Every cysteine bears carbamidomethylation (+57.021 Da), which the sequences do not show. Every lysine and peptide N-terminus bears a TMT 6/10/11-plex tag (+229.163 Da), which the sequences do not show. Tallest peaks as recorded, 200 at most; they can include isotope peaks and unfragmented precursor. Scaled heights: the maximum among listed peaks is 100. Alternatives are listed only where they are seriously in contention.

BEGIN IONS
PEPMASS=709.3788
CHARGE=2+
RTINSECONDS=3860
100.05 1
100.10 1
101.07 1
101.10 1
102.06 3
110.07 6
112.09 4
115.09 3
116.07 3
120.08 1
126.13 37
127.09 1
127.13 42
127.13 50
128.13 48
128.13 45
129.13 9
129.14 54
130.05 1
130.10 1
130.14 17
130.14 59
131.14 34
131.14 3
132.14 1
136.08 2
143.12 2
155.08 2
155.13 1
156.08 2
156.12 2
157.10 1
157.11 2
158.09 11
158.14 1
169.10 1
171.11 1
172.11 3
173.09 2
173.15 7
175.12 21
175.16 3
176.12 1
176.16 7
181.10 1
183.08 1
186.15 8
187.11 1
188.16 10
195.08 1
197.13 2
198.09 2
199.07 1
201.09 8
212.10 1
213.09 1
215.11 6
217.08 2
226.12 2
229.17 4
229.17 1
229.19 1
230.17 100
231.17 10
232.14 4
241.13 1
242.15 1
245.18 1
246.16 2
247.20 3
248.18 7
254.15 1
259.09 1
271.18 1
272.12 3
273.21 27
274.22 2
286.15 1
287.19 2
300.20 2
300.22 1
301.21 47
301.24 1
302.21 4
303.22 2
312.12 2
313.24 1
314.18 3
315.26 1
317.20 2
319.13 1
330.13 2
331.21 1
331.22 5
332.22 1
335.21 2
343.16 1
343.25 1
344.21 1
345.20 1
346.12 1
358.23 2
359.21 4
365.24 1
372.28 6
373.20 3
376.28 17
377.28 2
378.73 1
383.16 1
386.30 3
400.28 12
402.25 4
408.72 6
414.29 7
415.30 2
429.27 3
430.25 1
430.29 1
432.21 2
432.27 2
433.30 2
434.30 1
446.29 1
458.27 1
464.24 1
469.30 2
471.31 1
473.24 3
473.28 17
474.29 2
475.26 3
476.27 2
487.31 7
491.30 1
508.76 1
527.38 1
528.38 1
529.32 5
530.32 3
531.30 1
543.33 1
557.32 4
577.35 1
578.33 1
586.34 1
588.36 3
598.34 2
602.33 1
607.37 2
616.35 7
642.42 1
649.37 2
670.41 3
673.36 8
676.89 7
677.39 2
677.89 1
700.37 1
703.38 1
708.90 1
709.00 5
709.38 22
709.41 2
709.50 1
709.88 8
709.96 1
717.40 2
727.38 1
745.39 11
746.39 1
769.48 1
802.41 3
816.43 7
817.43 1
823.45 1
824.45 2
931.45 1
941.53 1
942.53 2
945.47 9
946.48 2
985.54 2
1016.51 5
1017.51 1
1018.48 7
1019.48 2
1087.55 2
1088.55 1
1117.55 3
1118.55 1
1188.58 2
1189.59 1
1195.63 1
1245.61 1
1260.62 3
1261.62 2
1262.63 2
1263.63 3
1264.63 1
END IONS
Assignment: AVSEEAEAAVGR, probability 99%
Formula: C56[13C]4H101N16[15N]O22 | Theoretical neutral mass: 1416.7412 Da | Error: +1.3 ppm | Cleavages seen: 11 of 11 | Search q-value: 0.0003 | Residues the ladder does not order: none
Assigned peaks: imm. E (102.06); imm. R-NH3 (112.09); tag reporter (126.13); tag reporter (127.13); tag reporter (127.13); tag reporter (128.13); tag reporter (128.13); tag reporter (129.13); tag reporter (129.14); tag reporter (130.14); tag reporter (130.14); tag reporter (131.14); tag reporter (131.14); tag reporter isotope (132.14); int AV-CO (143.12); int VG (157.10); y1-H2O (157.11); y1-NH3 (158.09); int VS-H2O (169.10); int AV (171.11); int EA-CO (173.09); y1 (175.12); y1 isotope (176.12); int EA-H2O (183.08); int VS (187.11); int SE-H2O (199.07); int EA (201.09); y2-NH3 (215.11); int SE (217.08); cleaved tag (230.17); cleaved tag isotope (231.17); y2 (232.14); int AAV (242.15); int EE (259.09); int AEA (272.12); a1 (273.21); a1 isotope (274.22); b1 (301.21); b1 isotope (302.21); int EEA-H2O (312.12); y3-NH3 (314.18); int EEA (330.13); y3 (331.21); int AEAA (343.16); int SEE (346.12); a2 (372.28); b2 (400.28); y4 (402.25); b3-H2O (469.30); y5 (473.28); y5 isotope (474.29); b3 (487.31); a4 (588.36); b4-H2O (598.34); y6 (602.33); b4 (616.35); y7 (673.36); p-H2O++ (700.37); p++ (709.38); p++ isotope (709.88); a5 (717.40); b5-H2O (727.38); b5 (745.39); b5 isotope (746.39); y8 (802.41); b6 (816.43); b6 isotope (817.43); y9 (931.45); b7 (945.47); b7 isotope (946.48); b8 (1016.51); b8 isotope (1017.51); y10 (1018.48); y10 isotope (1019.48); b9 (1087.55); b9 isotope (1088.55); y11 (1117.55); y11 isotope (1118.55)
Likely co-fragmented peptide: AQQLVASDK [z=2] - y1 (376.28); b2 (429.27); y2 (491.30); b3 (557.32); y3 (578.33); y4 (649.37); b4 (670.41); b5 (769.48)

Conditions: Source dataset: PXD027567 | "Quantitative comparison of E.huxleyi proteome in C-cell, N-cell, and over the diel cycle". Source species: Emiliania huxleyi. The proteins underwent trypsin digestion. MS/MS on Q Exactive HF, fragmentation by HCD.